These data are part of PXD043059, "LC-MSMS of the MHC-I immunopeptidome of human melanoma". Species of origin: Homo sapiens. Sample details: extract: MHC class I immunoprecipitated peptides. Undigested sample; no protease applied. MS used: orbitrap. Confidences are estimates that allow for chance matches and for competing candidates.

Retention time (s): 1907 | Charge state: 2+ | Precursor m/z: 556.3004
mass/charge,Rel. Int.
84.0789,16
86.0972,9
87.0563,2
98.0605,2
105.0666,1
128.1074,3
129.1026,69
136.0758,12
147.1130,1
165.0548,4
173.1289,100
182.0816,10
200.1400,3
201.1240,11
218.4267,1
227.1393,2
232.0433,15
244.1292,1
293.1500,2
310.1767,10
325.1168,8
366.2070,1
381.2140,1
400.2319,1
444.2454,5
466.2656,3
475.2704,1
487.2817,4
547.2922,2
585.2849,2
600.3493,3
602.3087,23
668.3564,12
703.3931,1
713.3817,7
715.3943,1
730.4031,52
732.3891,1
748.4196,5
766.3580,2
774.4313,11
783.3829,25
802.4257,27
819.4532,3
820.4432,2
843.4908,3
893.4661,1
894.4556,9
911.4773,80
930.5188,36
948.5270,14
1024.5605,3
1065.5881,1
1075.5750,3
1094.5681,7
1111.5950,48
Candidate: SIKDRMAKY - 0.99
Modifications: none | Elemental formula: C48H82N14O14S | Theoretical neutral mass: 1110.5856 Da | Explained intensity: 64% | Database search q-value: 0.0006
Assigned peaks: Imm-L/I 86.0972 | Imm-Y 136.0758 | a2 173.1289 | y1 182.0816 | internal-AK 200.1400 | b2 201.1240 | internal-KD 244.1292 | y2-NH3 293.1500 | y2 310.1767 | y3 381.2140 | internal-KDR 400.2319 | b4 444.2454 | internal-RMAK 487.2817 | p-H2O^2 547.2922 | b5 600.3493 | y5 668.3564 | b6-H2O 713.3817 | y6-NH3 766.3580 | a7 774.4313 | y6 783.3829 | b7 802.4257 | y7-H2O 893.4661 | y7-NH3 894.4556 | y7 911.4773 | b8 930.5188 | y8 1024.5605 | p 1111.5950